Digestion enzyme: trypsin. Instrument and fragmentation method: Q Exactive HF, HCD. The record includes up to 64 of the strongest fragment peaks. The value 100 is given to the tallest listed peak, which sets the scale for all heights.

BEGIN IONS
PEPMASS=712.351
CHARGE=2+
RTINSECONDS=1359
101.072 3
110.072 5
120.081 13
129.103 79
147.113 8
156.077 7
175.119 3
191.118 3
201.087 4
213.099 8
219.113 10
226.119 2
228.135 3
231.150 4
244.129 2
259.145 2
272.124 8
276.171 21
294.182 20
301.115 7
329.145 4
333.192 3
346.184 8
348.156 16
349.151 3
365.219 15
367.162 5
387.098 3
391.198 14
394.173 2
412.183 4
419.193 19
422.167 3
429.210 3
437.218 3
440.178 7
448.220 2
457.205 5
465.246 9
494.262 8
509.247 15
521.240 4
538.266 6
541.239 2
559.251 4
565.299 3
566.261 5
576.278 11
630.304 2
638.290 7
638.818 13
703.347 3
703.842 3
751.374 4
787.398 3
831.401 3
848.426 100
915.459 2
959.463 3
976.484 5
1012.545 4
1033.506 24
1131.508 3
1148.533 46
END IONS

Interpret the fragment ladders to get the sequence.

With m/z 712.351 and charge 2+, the precursor has a neutral mass of 1422.687 Da.

y series, read from the C-terminus, starting from water plus a proton (19.018):
y1 175.119: +156.101 = R
y? 346.184: +171.065 = a gap consistent with G + N
y? 509.247: +163.063 = Y
y? 638.290: +129.043 = E
y? 751.374: +113.084 = L/I
y? 848.426: +97.052 = P
y? 976.484: +128.058 = Q
y? 1033.506: +57.022 = G
y? 1148.533: +115.027 = D
Going from the last y ion to the whole peptide (MH+): 275.16 = a gap consistent with F + K

b series, N-terminal residue first, counted from a proton (1.007):
b2 276.171: +275.164 = a gap consistent with F + K
b3 391.198: +115.027 = D
b4 448.220: +57.022 = G
b5 576.278: +128.058 = Q
b? 915.459: +339.181 = a gap (residues unknown)

From these steps alone: [275.164 Da]DGQPLEY[171.065 Da]R. Each L may be isoleucine.

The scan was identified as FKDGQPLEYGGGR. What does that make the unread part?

FK weighs 275.163, for the gap of 275.164.
GGG weighs 171.064, for the gap of 171.065.
Total: 1422.689 Da calculated, 1422.687 Da from the precursor.

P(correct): 0.99
Ion assignments: 101.07 imm(Q) | 120.08 imm(F) | 175.12 y1+ | 226.12 internal-QP | 244.13 internal-KD | 259.15 b2-NH3+ | 276.17 b2+ | 301.12 internal-DGQ | 346.18 y4+ | 391.20 b3+ | 429.21 internal-KDGQ | 448.22 b4+ | 509.25 y5+ | 559.25 b5-NH3+ | 566.26 y11-NH3++ | 576.28 b5+ | 630.30 y12-NH3++ | 638.29 y6+ | 638.82 y12++ | 703.35 precursor-H2O++ | 703.84 precursor-NH3++ | 751.37 y7+ | 831.40 y8-NH3+ | 848.43 y8+ | 915.46 b8+ | 959.46 y9-NH3+ | 976.48 y9+ | 1033.51 y10+ | 1131.51 y11-NH3+ | 1148.53 y11+